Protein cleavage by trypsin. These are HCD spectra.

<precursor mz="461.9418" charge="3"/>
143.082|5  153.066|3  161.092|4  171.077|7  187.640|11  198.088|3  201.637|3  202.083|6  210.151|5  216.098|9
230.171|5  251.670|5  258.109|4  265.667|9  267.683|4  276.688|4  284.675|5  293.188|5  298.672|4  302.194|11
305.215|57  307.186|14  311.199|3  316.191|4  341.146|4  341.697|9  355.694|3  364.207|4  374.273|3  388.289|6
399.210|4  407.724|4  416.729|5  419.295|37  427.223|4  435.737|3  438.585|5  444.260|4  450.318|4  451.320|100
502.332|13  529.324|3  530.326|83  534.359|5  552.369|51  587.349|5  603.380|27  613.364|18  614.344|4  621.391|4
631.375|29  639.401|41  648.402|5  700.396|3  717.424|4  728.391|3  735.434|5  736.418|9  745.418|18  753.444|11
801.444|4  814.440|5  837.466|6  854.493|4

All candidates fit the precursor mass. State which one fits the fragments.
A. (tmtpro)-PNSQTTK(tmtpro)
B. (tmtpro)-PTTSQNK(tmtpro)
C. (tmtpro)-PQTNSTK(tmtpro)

C, namely (tmtpro)-PQTNSTK(tmtpro).

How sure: 0.99
Annotated peaks: 198.088 [internal-TN-H2O]; 202.083 [internal-NS]; 216.098 [internal-TN]; 267.683 [y2-H2O^2]; 276.688 [y2^2]; 305.215 [tag ion]; 311.199 [y3-H2O^2]; 374.273 [a1]; 451.320 [y1]; 502.332 [a2]; 530.326 [b2]; 534.359 [y2-H2O]; 552.369 [y2]; 603.380 [a3]; 613.364 [b3-H2O]; 614.344 [b3-NH3]; 621.391 [y3-H2O]; 631.375 [b3]; 639.401 [y3]; 717.424 [a4]; 728.391 [b4-NH3]; 735.434 [y4-H2O]; 736.418 [y4-NH3]; 745.418 [b4]; 753.444 [y4]; 814.440 [b5-H2O]; 837.466 [y5-NH3]; 854.493 [y5]